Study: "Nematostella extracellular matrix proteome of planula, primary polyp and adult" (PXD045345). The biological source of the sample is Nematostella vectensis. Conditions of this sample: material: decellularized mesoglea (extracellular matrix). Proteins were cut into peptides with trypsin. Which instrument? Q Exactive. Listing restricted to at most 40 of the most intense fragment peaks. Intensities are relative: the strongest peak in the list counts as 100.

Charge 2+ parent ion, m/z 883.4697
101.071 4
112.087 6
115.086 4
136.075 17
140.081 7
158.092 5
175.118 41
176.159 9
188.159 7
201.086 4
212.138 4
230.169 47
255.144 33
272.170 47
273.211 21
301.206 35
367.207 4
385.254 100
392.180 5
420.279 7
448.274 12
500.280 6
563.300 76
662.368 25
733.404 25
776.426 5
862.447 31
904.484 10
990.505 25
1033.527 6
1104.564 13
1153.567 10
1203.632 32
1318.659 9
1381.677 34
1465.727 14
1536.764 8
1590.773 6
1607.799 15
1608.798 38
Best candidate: [TMT6plex]-AFDVAEQYLDIPR
Confidence in the match: 99%
Molecular formula: C78[13C]4H125N18[15N]O24; Monoisotopic mass: 1764.9249 Da; Precursor error: -0.1 ppm; Intensity explained: 87%; Bond coverage: 12 of 12; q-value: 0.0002; Protein's organism: Nematostella vectensis; Precursor neutral mass: 1764.925 Da; Order not shown by the fragments: none
Explained peaks: {"y1": 175.118, "y2": 272.170, "y3": 385.254, "y4": 500.280, "y6": 776.426, "y7": 904.484, "y8": 1033.527, "y9": 1104.564, "y10": 1203.632, "y11": 1318.659, "y12": 1465.727, "b1": 301.206, "b2": 448.274, "b3": 563.300, "b4": 662.368, "b5": 733.404, "b6": 862.447, "b7": 990.505, "b8": 1153.567, "b10": 1381.677, "y1-NH3": 158.092, "y2-NH3": 255.144, "a1": 273.211, "a2": 420.279, "int. AE": 201.086, "int. YLD": 392.180, "immonium Q": 101.071, "immonium R-NH3": 112.087, "immonium Y": 136.075, "tag ion": 230.169}